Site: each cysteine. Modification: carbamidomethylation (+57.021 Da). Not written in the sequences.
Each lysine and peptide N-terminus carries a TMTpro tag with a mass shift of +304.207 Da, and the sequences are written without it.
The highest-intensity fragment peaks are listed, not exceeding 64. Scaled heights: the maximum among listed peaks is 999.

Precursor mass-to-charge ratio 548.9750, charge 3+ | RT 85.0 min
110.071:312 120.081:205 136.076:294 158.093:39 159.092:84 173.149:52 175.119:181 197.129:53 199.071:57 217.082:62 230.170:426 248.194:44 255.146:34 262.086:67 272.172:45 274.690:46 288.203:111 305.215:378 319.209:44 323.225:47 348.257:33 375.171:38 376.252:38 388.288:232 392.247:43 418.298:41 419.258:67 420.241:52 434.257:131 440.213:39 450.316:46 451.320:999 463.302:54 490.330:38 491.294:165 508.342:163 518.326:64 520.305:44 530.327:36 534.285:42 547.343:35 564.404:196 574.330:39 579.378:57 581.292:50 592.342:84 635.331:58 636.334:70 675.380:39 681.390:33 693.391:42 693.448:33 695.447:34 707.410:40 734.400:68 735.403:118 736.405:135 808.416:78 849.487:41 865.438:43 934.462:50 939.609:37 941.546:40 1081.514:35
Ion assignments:
* 451.320 = y1 +K
* 564.404 = y2 +I
* 693.448 = y3 +E
* 419.258 = y5(2+) +GS
* 491.294 = b1 +W
* 592.342 = b2 +T
* 693.391 = b3 +T
* 808.416 = b4 +D
* 865.438 = b5 +G
* 1081.514 = b7 +SE
* 574.330 = b2-18
* 675.380 = b3-18
* 934.462 = b6-18
* 463.302 = a1
* 159.092 = Imm-W
* 305.215 = intact tag
Likeliest peptide: WTTDGSEIK, probability 99%
Formula: C61[13C]14H119N13[15N]4O23; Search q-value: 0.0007; Source protein: Titin (TTN, Q8WZ42); Protein positions: 18471-18479; Measured neutral mass: 1643.903 Da; Order not shown by the fragments: none

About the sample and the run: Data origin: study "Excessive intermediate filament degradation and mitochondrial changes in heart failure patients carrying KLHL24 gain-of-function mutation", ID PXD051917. The origin of the sample is Homo sapiens. The proteins had been digested by trypsin. MS instrument: Orbitrap Exploris 480 | fragmentation: HCD.